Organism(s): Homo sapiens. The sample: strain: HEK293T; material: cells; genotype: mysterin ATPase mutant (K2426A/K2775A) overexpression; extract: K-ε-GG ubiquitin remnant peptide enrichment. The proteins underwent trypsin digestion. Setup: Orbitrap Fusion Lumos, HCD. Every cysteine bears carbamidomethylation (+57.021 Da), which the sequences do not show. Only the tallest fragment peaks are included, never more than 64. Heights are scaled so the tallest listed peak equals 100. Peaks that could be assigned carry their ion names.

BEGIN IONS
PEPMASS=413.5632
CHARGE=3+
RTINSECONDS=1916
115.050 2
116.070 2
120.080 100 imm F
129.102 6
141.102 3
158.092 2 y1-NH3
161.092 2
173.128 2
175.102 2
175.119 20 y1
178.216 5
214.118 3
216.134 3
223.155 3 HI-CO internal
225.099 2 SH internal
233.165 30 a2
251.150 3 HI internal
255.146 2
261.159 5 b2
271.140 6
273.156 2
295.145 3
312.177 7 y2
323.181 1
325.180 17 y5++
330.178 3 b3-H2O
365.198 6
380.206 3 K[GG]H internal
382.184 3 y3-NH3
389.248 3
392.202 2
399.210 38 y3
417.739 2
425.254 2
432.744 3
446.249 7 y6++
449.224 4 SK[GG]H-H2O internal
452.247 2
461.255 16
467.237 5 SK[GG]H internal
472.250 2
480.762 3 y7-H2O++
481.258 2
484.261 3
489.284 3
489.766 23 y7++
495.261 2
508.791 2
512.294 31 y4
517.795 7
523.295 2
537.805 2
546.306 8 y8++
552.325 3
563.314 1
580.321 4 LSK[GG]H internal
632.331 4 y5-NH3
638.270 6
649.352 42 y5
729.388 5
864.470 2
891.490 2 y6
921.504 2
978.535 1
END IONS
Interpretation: FLSK[GG]HISHR - confident
PTMs: a diglycine remnant of ubiquitin on K4; Calculated mass: 1237.6680 Da; Explained intensity: 75%; Backbone bonds with an ion: 8 of 8; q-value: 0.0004